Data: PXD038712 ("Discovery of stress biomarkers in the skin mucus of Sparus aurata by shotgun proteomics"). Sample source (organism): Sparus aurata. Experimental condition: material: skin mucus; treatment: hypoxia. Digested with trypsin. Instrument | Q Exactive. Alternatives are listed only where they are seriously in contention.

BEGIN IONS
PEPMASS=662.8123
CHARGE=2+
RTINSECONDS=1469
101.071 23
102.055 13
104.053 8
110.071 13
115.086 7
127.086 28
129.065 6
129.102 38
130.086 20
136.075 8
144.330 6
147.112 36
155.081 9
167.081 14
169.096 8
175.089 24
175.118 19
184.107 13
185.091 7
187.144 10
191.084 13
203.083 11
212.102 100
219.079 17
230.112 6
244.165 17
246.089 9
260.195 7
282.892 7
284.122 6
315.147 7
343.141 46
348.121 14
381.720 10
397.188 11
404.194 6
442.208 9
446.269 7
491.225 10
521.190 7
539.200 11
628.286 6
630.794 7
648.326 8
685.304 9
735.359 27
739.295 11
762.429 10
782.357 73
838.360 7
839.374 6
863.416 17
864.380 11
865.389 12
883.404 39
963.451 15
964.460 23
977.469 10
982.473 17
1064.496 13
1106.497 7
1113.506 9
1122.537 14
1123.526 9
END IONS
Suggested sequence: AMGTTQSSDIASR
Probability: 98%
Other candidates: n/a
Calculated monoisotopic mass: 1323.6089 Da; Precursor error: +0.9 ppm; Matched intensity: 23%; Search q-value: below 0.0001
Annotated peaks: 101.071 -> imm. Q, 104.053 -> imm. M, 175.089 -> a2, 175.118 -> y1, 203.083 -> b2, 343.141 -> b4-H2O, 446.269 -> y4, 648.326 -> y6, 735.359 -> y7, 863.416 -> y8, 964.460 -> y9, 1122.537 -> y11
Probably co-isolated: PNMVTPGHSC(cam)PK/2 at m/z 662.81, with 147.112 -> y1, 212.102 -> b2, 244.165 -> y2, 404.194 -> y3, 442.208 -> b4, 491.225 -> y4, 628.286 -> y5, 685.304 -> y6, 782.357 -> y7, 883.404 -> y8, 982.473 -> y9, 1113.506 -> y10